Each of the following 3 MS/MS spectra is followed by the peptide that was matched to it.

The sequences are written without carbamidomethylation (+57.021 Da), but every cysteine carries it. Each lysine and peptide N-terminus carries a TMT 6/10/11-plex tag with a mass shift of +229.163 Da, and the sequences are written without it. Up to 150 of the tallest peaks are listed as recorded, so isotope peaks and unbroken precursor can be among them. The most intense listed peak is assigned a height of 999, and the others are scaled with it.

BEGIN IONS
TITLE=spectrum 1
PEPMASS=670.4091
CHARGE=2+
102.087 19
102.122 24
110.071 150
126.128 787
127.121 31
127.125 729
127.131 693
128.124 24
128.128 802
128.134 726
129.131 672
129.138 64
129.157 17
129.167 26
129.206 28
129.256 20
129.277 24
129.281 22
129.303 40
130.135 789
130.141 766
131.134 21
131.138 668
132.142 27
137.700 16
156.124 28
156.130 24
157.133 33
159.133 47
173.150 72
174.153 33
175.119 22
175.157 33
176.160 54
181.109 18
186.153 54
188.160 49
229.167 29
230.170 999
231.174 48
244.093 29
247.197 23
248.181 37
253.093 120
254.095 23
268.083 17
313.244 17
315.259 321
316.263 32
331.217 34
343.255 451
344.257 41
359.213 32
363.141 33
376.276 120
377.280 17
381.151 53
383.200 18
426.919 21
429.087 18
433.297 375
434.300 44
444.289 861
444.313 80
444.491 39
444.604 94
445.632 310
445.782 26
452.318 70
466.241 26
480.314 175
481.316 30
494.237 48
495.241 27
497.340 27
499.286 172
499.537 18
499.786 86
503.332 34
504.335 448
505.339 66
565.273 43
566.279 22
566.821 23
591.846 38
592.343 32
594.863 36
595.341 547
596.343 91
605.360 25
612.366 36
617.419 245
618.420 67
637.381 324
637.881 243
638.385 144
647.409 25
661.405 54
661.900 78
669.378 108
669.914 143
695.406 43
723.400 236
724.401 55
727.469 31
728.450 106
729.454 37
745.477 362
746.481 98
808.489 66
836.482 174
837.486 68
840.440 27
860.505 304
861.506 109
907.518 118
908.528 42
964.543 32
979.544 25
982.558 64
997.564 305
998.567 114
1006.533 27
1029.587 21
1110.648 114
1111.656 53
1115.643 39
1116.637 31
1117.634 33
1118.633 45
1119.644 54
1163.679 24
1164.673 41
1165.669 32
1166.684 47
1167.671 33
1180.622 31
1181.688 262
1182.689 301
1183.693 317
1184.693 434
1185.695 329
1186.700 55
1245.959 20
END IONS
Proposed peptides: {"LHDQLAGK": "very high, 99%"}
Matched intensity: 69%
From protein: Phosphatidylethanolamine-binding protein 1 (Pebp1, P31044)
Protein positions: 180-187
Precursor neutral mass: 1338.804 Da
Order taken from the database: none
Fragment ions:
376.276 y1
433.297 y2
504.335 y3
617.419 y4
745.477 y5
860.505 y6
997.564 y7
499.286 y7++
343.255 b1
480.314 b2
595.341 b3
723.400 b4
836.482 b5
907.518 b6
964.543 b7
728.450 y5-NH3
979.544 y7-H2O
315.259 a1
452.318 a2
695.406 a4
808.489 a5
661.405 precursor-H2O++
661.900 precursor-NH3++
244.093 internal DQ
253.093 internal HD
381.151 internal HDQ
494.237 internal HDQL
110.071 immonium H
230.170 tag ion
126.128 reporter
127.121 reporter
127.125 reporter
127.131 reporter
128.124 reporter
128.128 reporter
128.134 reporter
129.131 reporter
129.138 reporter
130.135 reporter
130.141 reporter
131.134 reporter
131.138 reporter
132.142 reporter M+1
231.174 tag ion M+1
254.095 internal HD M+1
316.263 a1 M+1
344.257 b1 M+1
377.280 y1 M+1
434.300 y2 M+1
481.316 b2 M+1
495.241 internal HDQL M+1
499.786 y7++ M+1
505.339 y3 M+1
596.343 b3 M+1
618.420 y4 M+1
724.401 b4 M+1
729.454 y5-NH3 M+1
746.481 y5 M+1
837.486 b5 M+1
861.506 y6 M+1
908.528 b6 M+1
998.567 y7 M+1

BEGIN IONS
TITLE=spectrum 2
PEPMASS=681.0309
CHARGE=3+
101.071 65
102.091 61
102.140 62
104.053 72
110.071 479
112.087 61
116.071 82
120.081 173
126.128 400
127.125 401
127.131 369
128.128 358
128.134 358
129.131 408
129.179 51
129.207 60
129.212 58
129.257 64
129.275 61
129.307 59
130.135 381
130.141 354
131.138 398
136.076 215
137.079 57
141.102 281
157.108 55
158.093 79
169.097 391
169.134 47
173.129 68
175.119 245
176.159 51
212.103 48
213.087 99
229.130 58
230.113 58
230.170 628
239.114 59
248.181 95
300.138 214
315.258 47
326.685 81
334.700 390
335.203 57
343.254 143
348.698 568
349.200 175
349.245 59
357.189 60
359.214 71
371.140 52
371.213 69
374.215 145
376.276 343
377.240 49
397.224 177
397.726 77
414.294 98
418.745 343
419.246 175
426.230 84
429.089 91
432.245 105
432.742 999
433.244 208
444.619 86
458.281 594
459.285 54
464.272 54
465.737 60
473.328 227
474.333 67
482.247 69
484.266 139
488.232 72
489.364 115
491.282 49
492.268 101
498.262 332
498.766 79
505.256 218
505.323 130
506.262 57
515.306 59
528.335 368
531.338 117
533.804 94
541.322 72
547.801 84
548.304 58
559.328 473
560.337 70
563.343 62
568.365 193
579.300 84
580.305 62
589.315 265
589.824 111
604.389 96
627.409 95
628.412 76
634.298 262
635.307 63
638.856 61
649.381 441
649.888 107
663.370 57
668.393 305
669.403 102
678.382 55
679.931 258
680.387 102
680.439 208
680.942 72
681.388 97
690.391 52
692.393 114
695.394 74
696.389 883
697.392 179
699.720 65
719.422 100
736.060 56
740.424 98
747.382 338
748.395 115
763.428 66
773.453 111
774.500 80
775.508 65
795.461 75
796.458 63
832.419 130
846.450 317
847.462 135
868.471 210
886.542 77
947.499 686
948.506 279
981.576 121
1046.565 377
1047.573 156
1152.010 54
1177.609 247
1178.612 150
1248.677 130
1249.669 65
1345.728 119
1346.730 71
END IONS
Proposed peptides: {"LDTHPAMVTVLEMGAAR": "very high, 99%"}
Matched intensity: 61%
From protein: Heat shock protein 75 kDa, mitochondrial (Trap1, Q5XHZ0)
Protein positions: 605-621
Precursor neutral mass: 2040.071 Da
Order taken from the database: G14-A16
Fragment ions:
175.119 y1
374.215 y4
505.256 y5
634.298 y6
747.382 y7
846.450 y8
947.499 y9
1046.565 y10
1177.609 y11
343.254 b1
458.281 b2
559.328 b3
696.389 b4
348.698 b4++
397.224 b5++
432.742 b6++
498.262 b7++
547.801 b8++
157.108 y1-H2O
158.093 y1-NH3
229.130 y2-NH3
357.189 y4-NH3
488.232 y5-NH3
465.737 y9-NH3++
541.322 b3-H2O
678.382 b4-H2O
638.856 b10-H2O++
695.394 b11-H2O++
315.258 a1
531.338 a3
668.393 a4
141.102 internal PA-CO
169.097 internal PA
239.114 internal TH
300.138 internal PAM
104.053 immonium M
110.071 immonium H
112.087 immonium R-NH3
230.170 tag ion
126.128 reporter
127.125 reporter
127.131 reporter
128.128 reporter
128.134 reporter
129.131 reporter
130.135 reporter
130.141 reporter
131.138 reporter
349.200 b4++ M+1
397.726 b5++ M+1
433.244 b6++ M+1
459.285 b2 M+1
498.766 b7++ M+1
506.262 y5 M+1
548.304 b8++ M+1
560.337 b3 M+1
635.307 y6 M+1
697.392 b4 M+1
948.506 y9 M+1
1047.573 y10 M+1
1178.612 y11 M+1

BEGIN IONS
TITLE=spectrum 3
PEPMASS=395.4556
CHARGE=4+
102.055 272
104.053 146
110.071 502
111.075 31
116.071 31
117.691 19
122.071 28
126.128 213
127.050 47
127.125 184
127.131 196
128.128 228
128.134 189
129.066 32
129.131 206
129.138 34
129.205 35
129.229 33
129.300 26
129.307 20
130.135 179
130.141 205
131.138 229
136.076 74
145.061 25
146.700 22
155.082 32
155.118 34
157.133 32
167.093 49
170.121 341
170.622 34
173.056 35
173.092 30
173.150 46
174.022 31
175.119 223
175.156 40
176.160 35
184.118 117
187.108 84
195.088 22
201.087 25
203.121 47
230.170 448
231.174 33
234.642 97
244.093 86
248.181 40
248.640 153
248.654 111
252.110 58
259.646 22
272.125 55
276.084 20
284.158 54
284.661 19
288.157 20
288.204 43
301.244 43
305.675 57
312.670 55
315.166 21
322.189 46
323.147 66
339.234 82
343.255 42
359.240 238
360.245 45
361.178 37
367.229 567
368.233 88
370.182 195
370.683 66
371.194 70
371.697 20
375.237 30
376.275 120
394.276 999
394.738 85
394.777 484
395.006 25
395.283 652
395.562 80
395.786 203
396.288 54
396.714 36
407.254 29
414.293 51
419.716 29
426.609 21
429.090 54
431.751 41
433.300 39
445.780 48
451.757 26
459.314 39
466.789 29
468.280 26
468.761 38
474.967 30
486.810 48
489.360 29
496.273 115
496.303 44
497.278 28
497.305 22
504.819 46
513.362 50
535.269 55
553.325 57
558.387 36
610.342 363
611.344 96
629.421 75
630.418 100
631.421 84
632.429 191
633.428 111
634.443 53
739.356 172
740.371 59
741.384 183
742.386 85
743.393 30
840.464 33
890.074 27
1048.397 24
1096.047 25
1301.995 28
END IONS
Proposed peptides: {"HEAGDVMGGHAIR": "very high, 99%"}
Matched intensity: 56%
From protein: Cathepsin B (Ctsb, P00787)
Protein positions: 269-281
Precursor neutral mass: 1577.793 Da
Order taken from the database: none
Fragment ions:
175.119 y1
288.204 y2
359.240 y3
496.303 y4
248.654 y4++
553.325 y5
610.342 y6
305.675 y6++
741.384 y7
371.194 y7++
367.229 b1
184.118 b1++
496.273 b2
248.640 b2++
284.158 b3++
312.670 b4++
739.356 b5
370.182 b5++
419.716 b6++
361.178 b5-H2O++
339.234 a1
468.280 a2
129.066 internal AG
145.061 internal GD-CO
167.093 internal GH-CO
173.056 internal GD
173.092 internal EA-CO
195.088 internal GH
201.087 internal EA
244.093 internal AGD
252.110 internal GGH
272.125 internal GDV
322.189 internal HAI
323.147 internal GGHA
102.055 immonium E
104.053 immonium M
110.071 immonium H
230.170 tag ion
126.128 reporter
127.125 reporter
127.131 reporter
128.128 reporter
128.134 reporter
129.131 reporter
129.138 reporter
130.135 reporter
130.141 reporter
131.138 reporter
111.075 immonium H M+1
231.174 tag ion M+1
284.661 b3++ M+1
360.245 y3 M+1
368.233 b1 M+1
370.683 b5++ M+1
371.697 y7++ M+1
497.278 b2 M+1
497.305 y4 M+1
611.344 y6 M+1
742.386 y7 M+1
743.393 y7 M+2

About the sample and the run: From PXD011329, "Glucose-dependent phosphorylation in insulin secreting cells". The origin of the sample is Rattus norvegicus. Peptides were produced with trypsin as the protease. Acquired on LTQ Orbitrap Elite.